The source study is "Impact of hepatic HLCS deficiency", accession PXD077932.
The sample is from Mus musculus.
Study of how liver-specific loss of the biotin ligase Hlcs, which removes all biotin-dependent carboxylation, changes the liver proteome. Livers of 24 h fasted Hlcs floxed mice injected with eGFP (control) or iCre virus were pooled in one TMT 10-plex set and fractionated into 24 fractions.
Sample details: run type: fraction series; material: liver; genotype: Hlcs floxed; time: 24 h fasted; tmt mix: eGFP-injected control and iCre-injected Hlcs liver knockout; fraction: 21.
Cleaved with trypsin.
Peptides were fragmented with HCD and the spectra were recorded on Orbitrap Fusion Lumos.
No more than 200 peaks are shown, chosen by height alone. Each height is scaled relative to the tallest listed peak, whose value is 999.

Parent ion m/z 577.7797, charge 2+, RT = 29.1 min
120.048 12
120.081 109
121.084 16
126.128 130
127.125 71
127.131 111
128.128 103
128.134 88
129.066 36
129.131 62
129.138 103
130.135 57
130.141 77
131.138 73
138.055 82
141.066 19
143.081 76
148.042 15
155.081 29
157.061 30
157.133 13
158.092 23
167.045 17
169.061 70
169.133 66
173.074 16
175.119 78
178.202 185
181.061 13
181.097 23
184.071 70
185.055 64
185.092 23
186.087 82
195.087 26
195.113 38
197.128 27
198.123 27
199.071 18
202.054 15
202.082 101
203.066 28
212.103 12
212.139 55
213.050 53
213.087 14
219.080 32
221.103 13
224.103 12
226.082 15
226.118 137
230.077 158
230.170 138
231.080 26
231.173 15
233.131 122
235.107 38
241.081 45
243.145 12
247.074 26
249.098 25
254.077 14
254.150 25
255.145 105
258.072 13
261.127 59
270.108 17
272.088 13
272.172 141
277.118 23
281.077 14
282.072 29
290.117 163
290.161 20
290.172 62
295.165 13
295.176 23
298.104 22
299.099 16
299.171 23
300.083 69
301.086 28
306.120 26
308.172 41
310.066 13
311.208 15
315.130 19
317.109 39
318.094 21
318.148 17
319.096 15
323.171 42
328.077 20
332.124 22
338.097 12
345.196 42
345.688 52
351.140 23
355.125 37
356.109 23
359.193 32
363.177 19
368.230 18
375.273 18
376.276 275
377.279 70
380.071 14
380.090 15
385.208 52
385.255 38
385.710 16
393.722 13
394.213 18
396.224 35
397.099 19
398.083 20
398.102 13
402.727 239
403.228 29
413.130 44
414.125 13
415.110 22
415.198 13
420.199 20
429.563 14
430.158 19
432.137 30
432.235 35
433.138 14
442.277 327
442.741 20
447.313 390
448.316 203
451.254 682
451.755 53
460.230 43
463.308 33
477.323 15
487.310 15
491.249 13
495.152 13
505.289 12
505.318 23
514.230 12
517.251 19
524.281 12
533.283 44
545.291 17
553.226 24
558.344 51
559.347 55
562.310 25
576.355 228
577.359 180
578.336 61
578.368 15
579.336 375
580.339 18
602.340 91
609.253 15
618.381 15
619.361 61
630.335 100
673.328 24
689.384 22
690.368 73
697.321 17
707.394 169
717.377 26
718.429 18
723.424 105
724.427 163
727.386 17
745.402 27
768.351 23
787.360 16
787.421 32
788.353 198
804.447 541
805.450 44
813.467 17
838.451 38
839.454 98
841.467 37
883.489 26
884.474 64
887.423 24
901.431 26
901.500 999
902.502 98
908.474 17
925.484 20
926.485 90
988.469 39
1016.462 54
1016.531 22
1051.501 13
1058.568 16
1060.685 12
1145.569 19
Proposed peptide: NDSDFEAK(tmt), 98%
Mods: a TMT 6/10/11-plex tag on K8
Chemical formula: C46[13C]4H76N11[15N]O19
Theoretical neutral mass: 1153.5454 Da
Error: -0.5 ppm
Intensity explained: 23%
Source protein: Ubiquitin-associated protein 2 (Ubap2, Q91VX2)
Species: Mus musculus
Observed mass: 1153.545 Da
Fragment matches: F immonium at 120.081; F immonium+i at 121.084; reporter at 126.128; reporter at 127.125; reporter at 127.131; reporter at 128.128; reporter at 128.134; reporter at 129.131; reporter at 129.138; reporter at 130.135; reporter at 130.141; reporter at 131.138; a2 at 202.082; b2-NH3 at 213.050; b2 at 230.077; tag ion at 230.170; b2+i at 231.080; tag ion+i at 231.173; b3-H2O at 299.099; b3-NH3 at 300.083; b3-NH3+i at 301.086; b3 at 317.109; y1 at 376.276; y1+i at 377.279; b4-H2O at 414.125; b4-NH3 at 415.110; b4 at 432.137; b4+i at 433.138; y2 at 447.313; y2+i at 448.316; y3-H2O at 558.344; y4 at 723.424; y5 at 838.451; y6 at 925.484